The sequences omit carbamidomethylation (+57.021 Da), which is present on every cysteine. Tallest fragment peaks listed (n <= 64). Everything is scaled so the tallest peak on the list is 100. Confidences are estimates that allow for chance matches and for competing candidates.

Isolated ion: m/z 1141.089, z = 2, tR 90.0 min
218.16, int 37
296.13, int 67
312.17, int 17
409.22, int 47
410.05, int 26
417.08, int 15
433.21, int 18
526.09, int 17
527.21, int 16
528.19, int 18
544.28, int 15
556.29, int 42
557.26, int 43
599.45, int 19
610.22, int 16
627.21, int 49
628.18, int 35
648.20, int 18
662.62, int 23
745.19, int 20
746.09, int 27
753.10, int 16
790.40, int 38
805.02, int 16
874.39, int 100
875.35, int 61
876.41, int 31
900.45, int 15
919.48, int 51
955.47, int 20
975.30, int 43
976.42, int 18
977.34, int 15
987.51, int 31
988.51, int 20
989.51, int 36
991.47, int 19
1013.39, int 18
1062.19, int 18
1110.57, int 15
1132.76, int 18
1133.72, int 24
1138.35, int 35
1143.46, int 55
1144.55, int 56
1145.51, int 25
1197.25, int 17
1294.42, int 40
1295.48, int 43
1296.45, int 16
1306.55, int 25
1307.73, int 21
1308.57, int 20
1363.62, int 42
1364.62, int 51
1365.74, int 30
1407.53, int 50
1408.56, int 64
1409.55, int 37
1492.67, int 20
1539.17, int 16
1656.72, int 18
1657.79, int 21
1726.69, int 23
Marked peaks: {"218.16": "y(2) +AK", "874.39": "y(8)", "987.51": "y(9) +I", "1143.46": "y(11) +GV", "1306.55": "y(12) +Y", "1363.62": "y(13) +G", "1062.19": "y(19)(2+)", "296.13": "b(3) +TGH", "409.22": "b(4) +L", "556.29": "b(5) +F", "627.21": "b(6) +A", "790.40": "b(7) +Y", "975.30": "b(9) +QG", "1138.35": "b(10) +Y", "1294.42": "b(12) +GV", "1407.53": "b(13) +I", "900.45": "b(8)-H2O", "528.19": "a(5)", "875.35": "y(8) 13C", "976.42": "b(9) 13C", "988.51": "y(9) 13C", "1307.73": "y(12) 13C"}
Ranking: {"TGHLFAYQGYGVIPDVMTLAK": "secure"}
Modified residues: none
Molecular formula: C106H161N25O29S
Calculated monoisotopic mass: 2280.1613 Da
Share of listed intensity explained: 45%
Cleavages seen: 12 of 20
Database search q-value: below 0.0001

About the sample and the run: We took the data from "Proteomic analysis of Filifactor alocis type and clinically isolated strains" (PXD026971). The sample analysed here came from Filifactor alocis. Sample conditions: material: cells; medium: fastidious anaerobe agar; time: 3 days; extract: tryptic digest (PreOmics iST). Proteins were subjected to digestion with trypsin. Spectra were recorded on Orbitrap Fusion using HCD fragmentation. Expect fragment mass errors of up to 0.5 m/z.